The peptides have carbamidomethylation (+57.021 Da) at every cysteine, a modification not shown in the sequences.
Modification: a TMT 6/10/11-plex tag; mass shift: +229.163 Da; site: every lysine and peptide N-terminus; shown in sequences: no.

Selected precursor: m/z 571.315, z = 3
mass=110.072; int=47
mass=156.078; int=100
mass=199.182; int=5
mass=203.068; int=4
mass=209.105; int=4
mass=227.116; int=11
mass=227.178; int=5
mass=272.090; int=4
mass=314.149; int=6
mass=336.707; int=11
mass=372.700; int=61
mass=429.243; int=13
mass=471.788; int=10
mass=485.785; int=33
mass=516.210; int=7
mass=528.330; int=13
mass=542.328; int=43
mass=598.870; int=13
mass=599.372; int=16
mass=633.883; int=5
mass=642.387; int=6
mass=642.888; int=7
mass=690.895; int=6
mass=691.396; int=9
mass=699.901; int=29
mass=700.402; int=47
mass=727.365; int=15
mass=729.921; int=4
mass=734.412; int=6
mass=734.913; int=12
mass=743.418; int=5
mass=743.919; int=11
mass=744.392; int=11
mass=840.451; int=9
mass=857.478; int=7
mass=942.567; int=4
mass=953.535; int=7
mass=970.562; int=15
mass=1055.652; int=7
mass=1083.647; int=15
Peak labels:
y1 +H	156.078
y2 +A	227.116
y3 +S	314.149
y5 +SD	516.210
b4	744.392
b4++	372.700
b5 +I	857.478
b5++	429.243
b6 +L	970.562
b6++	485.785
b7 +L	1083.647
b7++	542.328
b8++ +I	598.870
b9++ +S	642.387
b10++ +D	699.901
b11++ +S	743.418
y2-H2O	209.105
b4-NH3	727.365
b5-NH3	840.451
b6-NH3	953.535
b10-H2O++	690.895
b11-H2O++	734.412
a6	942.567
a7	1055.652
int. IL-CO	199.182
int. SD	203.068
int. IL	227.178
imm H	110.072
b8++ M+1	599.372
b9++ M+1	642.888
b10-H2O++ M+1	691.396
b10++ M+1	700.402
Best match: NREDILLISDSAH - 99%
Modifications: only the fixed ones | Chemical formula: C70[13C]4H123N20[15N]O25 | Intensity explained: 89% | Bonds covered: 9 of 12 | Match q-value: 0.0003 | Protein: DegT/DnrJ/EryC1/StrS aminotransferase (Dhaf_1037, B8FZM3) | Taxon: Desulfitobacterium hafniense | Precursor neutral mass: 1710.923 Da | Peptide ends: one end was not made by the enzyme | Order not shown by the fragments: N1-D4

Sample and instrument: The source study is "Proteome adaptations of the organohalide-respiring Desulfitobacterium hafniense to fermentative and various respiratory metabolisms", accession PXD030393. organism=Desulfitobacterium hafniense DCB-2. Sample conditions: strain: DCB-2; material: cells; extract: OFF-Gel peptide fraction; fraction: 02. Enzyme used for proteolysis: trypsin. Instrument: Orbitrap Fusion Lumos (fragmentation by HCD).